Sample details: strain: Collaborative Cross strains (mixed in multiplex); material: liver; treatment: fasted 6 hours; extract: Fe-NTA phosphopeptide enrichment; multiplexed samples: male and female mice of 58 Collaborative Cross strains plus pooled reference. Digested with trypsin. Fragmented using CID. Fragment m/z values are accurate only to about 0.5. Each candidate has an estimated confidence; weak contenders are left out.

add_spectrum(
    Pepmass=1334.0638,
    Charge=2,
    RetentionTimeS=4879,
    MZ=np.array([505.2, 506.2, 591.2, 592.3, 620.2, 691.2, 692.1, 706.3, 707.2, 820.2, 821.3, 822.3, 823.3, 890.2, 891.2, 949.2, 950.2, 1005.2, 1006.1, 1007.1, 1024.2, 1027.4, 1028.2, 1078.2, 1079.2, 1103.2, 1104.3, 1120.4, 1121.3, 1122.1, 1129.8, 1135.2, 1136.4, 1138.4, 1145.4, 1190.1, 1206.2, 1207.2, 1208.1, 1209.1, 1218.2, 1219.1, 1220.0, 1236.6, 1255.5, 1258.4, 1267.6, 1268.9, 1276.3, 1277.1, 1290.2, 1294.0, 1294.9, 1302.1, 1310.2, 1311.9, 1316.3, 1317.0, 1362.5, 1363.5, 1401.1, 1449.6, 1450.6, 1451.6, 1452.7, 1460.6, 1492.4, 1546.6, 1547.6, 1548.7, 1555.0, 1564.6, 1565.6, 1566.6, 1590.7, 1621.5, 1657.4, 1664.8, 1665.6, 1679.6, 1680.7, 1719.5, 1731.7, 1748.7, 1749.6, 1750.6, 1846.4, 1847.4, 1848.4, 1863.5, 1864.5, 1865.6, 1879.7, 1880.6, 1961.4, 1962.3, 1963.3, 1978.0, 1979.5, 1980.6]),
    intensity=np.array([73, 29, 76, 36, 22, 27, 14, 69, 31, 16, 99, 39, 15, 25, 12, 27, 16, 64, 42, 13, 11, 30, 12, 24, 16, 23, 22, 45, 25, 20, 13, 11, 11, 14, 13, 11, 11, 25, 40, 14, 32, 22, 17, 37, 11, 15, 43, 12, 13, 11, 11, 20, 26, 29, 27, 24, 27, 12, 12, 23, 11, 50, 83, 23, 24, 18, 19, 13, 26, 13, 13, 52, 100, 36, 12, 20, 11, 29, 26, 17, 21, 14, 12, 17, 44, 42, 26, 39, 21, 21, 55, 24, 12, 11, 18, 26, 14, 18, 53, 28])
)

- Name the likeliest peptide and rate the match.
  (+229.16)-VFDDDS(+79.97)DDIEEEEEADEK(+229.16)
Estimated probability: 99%
Other contenders: none

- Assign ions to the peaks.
  y2 505.2
y2 isotope 506.2
b3 591.2
b3 isotope 592.3
y3 620.2
y4 691.2
y4 isotope 692.1
b4 706.3
b4 isotope 707.2
y5 820.2
b5 821.3
b5 isotope 822.3
y6 949.2
y6 isotope 950.2
b7 1103.2
b8-H3PO4 1120.4
b8-H3PO4 isotope 1121.3
b10-H3PO4 1362.5
y10 1449.6
b10 1460.6
y11-H2O 1546.6
y11 1564.6
y12 1679.6
y12 isotope 1680.7
y13-H3PO4 1748.7
b13-H3PO4 1749.6
b13-H3PO4 isotope 1750.6

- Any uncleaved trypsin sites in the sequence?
  None present.

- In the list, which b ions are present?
  b3, b4, b5, b7 and b10.

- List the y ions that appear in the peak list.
  y2, y3, y4, y5, y6, y10, y11 and y12.

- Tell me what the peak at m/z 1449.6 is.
  That's y10 at m/z 1449.6, in other words the last 10 residues (IEEEEEADEK), charge 1+.